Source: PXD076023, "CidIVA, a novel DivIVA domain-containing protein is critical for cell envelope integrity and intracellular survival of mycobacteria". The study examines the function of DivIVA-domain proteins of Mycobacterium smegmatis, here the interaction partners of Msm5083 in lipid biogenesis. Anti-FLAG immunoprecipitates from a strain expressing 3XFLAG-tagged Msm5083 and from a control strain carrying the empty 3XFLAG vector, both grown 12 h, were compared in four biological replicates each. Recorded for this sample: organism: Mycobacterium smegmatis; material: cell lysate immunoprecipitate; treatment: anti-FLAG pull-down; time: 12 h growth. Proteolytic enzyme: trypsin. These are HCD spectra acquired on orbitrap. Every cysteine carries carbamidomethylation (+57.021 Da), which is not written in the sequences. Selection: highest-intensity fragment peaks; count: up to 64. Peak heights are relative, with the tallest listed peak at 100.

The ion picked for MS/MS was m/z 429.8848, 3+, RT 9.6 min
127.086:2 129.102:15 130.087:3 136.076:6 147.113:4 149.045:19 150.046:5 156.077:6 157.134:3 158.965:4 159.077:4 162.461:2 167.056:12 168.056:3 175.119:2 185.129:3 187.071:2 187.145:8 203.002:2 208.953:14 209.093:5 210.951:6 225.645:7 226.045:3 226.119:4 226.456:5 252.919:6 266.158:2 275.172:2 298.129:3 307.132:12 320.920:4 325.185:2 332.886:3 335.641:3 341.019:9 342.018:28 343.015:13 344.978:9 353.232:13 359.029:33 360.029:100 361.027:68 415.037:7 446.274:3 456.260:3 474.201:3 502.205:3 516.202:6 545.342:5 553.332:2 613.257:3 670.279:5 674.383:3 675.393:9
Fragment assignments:
y1+ 156.077
y5+ 516.202
y6+ 613.257
y6++ 307.132
y7+ 670.279
y7++ 335.641
b3+ 353.232
b4++ 225.645
b7+ 675.393
y6-H2O++ 298.129
Peptide candidates: {"RPVPPAGPGSSEH": "90%"}
Mods: none
Chemical formula: C55H86N18O18
Monoisotopic mass: 1286.6367 Da
Mass error: -3.2 ppm
Intensity explained: 13%
Backbone bonds with an ion: 6 of 12
Precursor neutral mass: 1286.633 Da
Residues the ladder does not order: R1-V3, P5-A6, G9-E12